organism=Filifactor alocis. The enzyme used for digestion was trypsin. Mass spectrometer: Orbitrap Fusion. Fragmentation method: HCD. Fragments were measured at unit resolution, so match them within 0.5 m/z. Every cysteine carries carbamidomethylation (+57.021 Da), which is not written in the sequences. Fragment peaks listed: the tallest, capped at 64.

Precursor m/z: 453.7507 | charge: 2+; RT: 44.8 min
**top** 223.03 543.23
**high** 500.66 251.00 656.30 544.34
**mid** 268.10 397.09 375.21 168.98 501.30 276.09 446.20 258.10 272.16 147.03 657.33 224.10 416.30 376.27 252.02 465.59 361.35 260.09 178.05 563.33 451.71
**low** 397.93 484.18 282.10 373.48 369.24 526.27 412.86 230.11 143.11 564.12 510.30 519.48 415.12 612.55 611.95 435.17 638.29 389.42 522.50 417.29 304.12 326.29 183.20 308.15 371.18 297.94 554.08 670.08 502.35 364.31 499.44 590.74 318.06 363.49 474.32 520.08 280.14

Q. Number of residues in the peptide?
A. 8 residues long.

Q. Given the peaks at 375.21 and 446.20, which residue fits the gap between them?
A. That is a gap of 70.99, so it matches alanine (A) (residue mass 71.04).

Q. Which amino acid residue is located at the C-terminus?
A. Lysine, written K.

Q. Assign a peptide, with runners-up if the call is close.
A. SYIPAVEK
How sure: confident, 99%

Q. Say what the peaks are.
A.
  223.03 a2
  543.23 y5
  251.00 b2
  656.30 y6
  544.34 y5 iso1
  375.21 y3
  276.09 y2
  446.20 y4
  258.10 y2-H2O
  272.16 y5++
  147.03 y1
  657.33 y6 iso1
  638.29 y6-H2O